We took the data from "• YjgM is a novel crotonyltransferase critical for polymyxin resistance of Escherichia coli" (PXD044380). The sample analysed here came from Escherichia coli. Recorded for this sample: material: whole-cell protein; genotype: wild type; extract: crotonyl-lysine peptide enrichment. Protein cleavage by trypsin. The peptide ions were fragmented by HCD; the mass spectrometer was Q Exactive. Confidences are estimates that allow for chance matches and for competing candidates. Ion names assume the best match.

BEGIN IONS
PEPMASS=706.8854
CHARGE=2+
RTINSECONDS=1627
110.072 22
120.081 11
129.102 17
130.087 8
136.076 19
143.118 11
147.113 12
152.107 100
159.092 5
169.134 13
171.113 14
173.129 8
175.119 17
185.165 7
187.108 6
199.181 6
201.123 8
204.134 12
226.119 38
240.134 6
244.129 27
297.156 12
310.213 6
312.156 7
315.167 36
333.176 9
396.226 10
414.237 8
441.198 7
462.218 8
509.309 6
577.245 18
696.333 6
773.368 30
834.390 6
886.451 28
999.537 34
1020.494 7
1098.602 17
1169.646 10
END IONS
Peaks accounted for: [(147.113, "y1 +K"), (204.134, "y2 +G"), (333.176, "y3 +E"), (462.218, "y4 +E"), (577.245, "y5 +D"), (773.368, "y6 +K[Crotonyl]"), (886.451, "y7 +I"), (999.537, "y8 +L"), (1098.602, "y9 +V"), (1169.646, "y10 +A"), (244.129, "b3 +GSV"), (315.167, "b4 +A"), (414.237, "b5 +V"), (129.102, "y1-H2O"), (130.087, "y1-NH3"), (187.108, "y2-NH3"), (226.119, "b3-H2O"), (297.156, "b4-H2O"), (396.226, "b5-H2O"), (509.309, "b6-H2O"), (143.118, "internal-VA-CO"), (171.113, "internal-VA"), (310.213, "internal-IK[Crotonyl]"), (312.156, "internal-K[Crotonyl]D"), (441.198, "internal-K[Crotonyl]DE")]
Suggested sequence: GSVAVLIK[Crotonyl]DEEGK
Posterior probability: 99%
Monoisotopic mass: 1411.7559 Da; Matched intensity: 62%; Protein match: cAMP-activated global transcriptional regulator CRP (crp, P0ACK0); Observed mass: 1411.756 Da; Order not fixed by the main ion series: G1-V3